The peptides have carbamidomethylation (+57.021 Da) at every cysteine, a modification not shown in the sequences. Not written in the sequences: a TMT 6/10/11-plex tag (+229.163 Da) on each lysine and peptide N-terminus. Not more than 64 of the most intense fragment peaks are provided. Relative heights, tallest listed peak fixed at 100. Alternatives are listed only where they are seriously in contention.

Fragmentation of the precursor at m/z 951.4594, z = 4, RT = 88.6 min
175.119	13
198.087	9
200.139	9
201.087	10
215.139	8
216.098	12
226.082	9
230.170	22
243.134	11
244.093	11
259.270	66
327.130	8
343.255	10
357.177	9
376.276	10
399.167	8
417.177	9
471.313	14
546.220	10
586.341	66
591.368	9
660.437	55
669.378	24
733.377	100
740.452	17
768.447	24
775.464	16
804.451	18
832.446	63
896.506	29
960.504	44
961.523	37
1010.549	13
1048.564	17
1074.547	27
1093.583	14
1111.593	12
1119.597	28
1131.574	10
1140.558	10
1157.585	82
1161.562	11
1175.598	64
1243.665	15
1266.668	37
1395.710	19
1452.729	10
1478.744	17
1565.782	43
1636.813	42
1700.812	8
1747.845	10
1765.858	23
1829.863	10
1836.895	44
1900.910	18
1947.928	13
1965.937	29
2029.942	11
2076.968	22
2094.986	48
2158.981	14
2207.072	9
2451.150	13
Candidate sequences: {"LQDM(ox)VQNTIENIEEAEASM(ox)EFASGEDKQR": 0.99}
Modified residues: oxidation on M4 and oxidation on M19
Chemical formula: C152[13C]8H258N40[15N]2O60S2
Calculated monoisotopic mass: 3801.8079 Da
Error: +0.2 ppm
Intensity explained: 81%
Bond coverage: 21 of 28
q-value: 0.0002
Protein match: Small, acid-soluble spore protein Tlp (tlp, Q45060)
Location: 23-51
Organism: Bacillus subtilis
Fragment ions: y(1) = 175.119, y(3) = 660.437, y(4) = 775.464, y(6) = 961.523, y(7) = 1048.564, y(8) = 1119.597, y(9) = 1266.668, y(10) = 1395.710, y(13) = 1700.812, y(14) = 1829.863, y(15) = 1900.910, y(16) = 2029.942, y(17) = 2158.981, b(1) = 343.255, b(2) = 471.313, b(3) = 586.341, b(4) = 733.377, b(5) = 832.446, b(6) = 960.504, b(7) = 1074.547, b(8) = 1175.598, y(11)-CH4SO = 1478.744, y(12)-CH4SO = 1565.782, y(13)-CH4SO = 1636.813, y(14)-CH4SO = 1765.858, y(15)-CH4SO = 1836.895, y(16)-CH4SO = 1965.937, y(17)-CH4SO = 2094.986, y(20)-CH4SO = 2451.150, b(4)-CH4SO = 669.378, b(5)-CH4SO = 768.447, b(6)-CH4SO = 896.506, b(7)-CH4SO = 1010.549, b(8)-CH4SO = 1111.593, b(8)-H2O = 1157.585, a(5) = 804.451, NT-H2O internal = 198.087, EA internal = 201.087, TI internal = 215.139, NT internal = 216.098, IE internal = 243.134, QD internal = 244.093, IEN internal = 357.177, cleaved tag = 230.170

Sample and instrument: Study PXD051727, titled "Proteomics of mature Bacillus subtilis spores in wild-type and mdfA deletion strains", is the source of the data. Organism of origin: Bacillus subtilis PY79. Conditions of this sample: strain: PY79; material: mature spores; extract: high pH reversed-phase peptide fraction; fraction: 1. The peptides come from proteins digested with trypsin. MS/MS acquired on Orbitrap Fusion.